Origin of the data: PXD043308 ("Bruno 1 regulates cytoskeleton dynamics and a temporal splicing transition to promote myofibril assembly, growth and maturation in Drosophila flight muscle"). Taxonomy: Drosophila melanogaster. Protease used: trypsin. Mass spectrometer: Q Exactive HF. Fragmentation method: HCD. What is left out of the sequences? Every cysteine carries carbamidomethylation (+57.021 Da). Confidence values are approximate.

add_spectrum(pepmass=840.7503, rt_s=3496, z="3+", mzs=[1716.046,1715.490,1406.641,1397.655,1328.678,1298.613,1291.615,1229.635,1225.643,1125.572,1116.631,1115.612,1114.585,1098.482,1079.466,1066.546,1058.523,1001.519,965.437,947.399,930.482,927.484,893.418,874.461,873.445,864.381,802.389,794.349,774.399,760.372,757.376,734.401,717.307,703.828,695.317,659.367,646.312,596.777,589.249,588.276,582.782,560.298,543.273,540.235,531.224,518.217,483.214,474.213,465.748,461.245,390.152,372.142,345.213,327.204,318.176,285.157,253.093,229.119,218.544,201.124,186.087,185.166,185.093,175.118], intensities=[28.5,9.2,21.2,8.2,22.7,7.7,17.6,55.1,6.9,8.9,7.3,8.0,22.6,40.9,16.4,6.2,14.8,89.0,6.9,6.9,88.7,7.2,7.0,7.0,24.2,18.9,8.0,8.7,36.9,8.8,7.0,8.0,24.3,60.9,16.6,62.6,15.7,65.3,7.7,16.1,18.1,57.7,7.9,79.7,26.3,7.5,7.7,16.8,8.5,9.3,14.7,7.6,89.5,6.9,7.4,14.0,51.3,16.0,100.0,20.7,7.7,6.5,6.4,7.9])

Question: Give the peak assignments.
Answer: y4 (560.298), y5 (659.367), y6 (774.399), y8 (930.482), y8^2+ (465.748), y9 (1001.519), y11 (1229.635), b2 (253.093), b3 (390.152), b4 (518.217), b5 (589.249), b6 (717.307), b7 (864.381), b8 (965.437), b8^2+ (483.214), b9 (1079.466), b9^2+ (540.235), b10^2+ (596.777), b11 (1291.615), b11^2+ (646.312), b12 (1406.641), b12^2+ (703.828), b13^2+ (760.372), y4-NH3 (543.273), y6-NH3 (757.376), y20-H2O^2+ (1125.572), b3-H2O (372.142), b8-H2O (947.399), b8-H2O^2+ (474.213), b9-H2O^2+ (531.224), b12-NH3^2+ (695.317), int(DI-CO) (201.124), int(DI) (229.119), int(NLV) (327.204)

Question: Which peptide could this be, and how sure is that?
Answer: DHHQAQFTNLVDIAGVDVPCRK 99%

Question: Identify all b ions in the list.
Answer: b2, b3, b4, b5, b6, b7, b8, b9, b10, b11, b12 and b13.

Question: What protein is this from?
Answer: NADH dehydrogenase [ubiquinone] iron-sulfur protein 3, mitochondrial (ND-30, Q9VZU4), residues 104 to 125.

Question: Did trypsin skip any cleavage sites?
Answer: Missed cleavages: 1; C-terminal to R21.